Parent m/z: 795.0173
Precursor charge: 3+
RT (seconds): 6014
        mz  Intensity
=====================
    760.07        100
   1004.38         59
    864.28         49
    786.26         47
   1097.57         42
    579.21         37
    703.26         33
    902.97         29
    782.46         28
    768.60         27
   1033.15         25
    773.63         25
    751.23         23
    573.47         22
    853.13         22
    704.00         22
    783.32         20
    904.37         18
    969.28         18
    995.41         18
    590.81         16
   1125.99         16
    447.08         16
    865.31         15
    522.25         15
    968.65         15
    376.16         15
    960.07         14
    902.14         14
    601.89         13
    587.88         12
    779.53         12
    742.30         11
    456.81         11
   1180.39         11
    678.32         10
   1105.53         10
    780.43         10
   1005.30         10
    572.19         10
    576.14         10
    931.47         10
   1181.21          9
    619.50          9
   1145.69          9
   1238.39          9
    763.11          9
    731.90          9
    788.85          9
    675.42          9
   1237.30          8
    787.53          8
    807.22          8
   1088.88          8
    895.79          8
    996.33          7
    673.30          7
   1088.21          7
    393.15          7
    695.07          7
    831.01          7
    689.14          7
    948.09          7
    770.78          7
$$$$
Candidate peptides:
1. (tmt)-DNLTLW(diox)TSDQQDEEAGEGN - fair
Ions assigned: 376.16 [y4], 447.08 [y5], 572.19 [b3], 576.14 [y6], 673.30 [b4], 782.46 [b11++], 786.26 [b5], 831.01 [b12-H2O++], 904.37 [b13++], 948.09 [y9], 1004.38 [b6 or b15++], 1033.15 [b16++], 1097.57 [b17++], 1105.53 [b7], 1125.99 [b18++]

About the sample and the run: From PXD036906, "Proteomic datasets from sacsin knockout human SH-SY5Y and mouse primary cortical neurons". Sample origin: Mus musculus. Digestion was done with trypsin. Peptide fragmentation: CID. Expect fragment mass errors of up to 0.5 m/z.